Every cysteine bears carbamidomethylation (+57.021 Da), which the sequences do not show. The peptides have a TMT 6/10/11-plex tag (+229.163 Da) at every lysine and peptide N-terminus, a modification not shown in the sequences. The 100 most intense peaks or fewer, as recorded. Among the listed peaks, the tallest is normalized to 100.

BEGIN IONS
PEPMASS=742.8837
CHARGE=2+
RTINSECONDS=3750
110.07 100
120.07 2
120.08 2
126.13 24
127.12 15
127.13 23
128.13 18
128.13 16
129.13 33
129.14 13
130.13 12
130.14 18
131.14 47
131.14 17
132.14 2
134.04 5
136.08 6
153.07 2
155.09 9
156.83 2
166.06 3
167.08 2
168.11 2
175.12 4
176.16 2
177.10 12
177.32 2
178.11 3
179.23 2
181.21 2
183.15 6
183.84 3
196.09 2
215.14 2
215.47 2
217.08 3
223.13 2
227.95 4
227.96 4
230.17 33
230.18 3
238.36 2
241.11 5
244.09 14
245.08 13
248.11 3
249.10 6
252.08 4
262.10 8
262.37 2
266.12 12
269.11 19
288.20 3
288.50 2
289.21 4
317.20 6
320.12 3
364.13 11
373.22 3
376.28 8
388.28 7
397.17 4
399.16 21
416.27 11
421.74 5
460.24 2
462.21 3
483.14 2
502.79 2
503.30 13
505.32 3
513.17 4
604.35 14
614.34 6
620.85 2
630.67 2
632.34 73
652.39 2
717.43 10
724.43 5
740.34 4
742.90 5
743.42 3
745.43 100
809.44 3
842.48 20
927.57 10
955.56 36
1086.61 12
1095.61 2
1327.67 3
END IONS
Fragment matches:
110.07 → immonium H
126.13 → tag reporter
127.12 → tag reporter
127.13 → tag reporter
128.13 → tag reporter
128.13 → tag reporter
129.13 → tag reporter
129.14 → tag reporter
130.13 → tag reporter
130.14 → tag reporter
131.14 → tag reporter
131.14 → tag reporter
132.14 → tag reporter M+1
134.04 → y1
217.08 → int. SE
230.17 → whole tag
241.11 → int. MH-CO
244.09 → y2-H2O
245.08 → y2-NH3
262.10 → y2
266.12 → int. HQ
269.11 → int. MH
289.21 → a1
317.20 → b1
388.28 → a2
397.17 → int. MHQ
399.16 → y3
416.27 → b2
503.30 → b3
513.17 → y4-NH3
604.35 → a4
614.34 → b4-H2O
632.34 → b4
717.43 → a5
740.34 → y6
745.43 → b5
842.48 → b6
927.57 → a7
955.56 → b7
1086.61 → b8
Peptide: SVSELPIMHQD - 99%
PTMs: only the fixed ones
Elemental formula: C61[13C]4H106N15[15N]O21S
Calculated mass: 1483.7544 Da
Precursor error: -1.0 ppm
Matched intensity: 82%
Bonds covered: 10 of 10
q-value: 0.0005
Neutral mass: 1483.753 Da
Termini: one end was not made by the enzyme
Residues the ladder does not order: none

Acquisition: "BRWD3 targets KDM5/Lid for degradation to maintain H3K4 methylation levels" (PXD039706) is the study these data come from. The sample material stems from Drosophila melanogaster. 18-24 h embryos lysed in NP40 buffer; anti-HA magnetic bead IP; methanol/chloroform precipitation, trypsin digestion, TMT10plex labelling, pooled; MudPIT (C18/SCX) nanoLC-MS/MS with data-dependent HCD on Orbitrap. Recorded for this sample: material: embryos; time: 18-24 h after egg laying; extract: anti-HA immunoprecipitation; mixed conditions: BRWD3-HA IP and Oregon-R control IP, 3 replicates each. The proteins underwent trypsin digestion. Mass spectrometer Orbitrap Fusion, fragmentation HCD.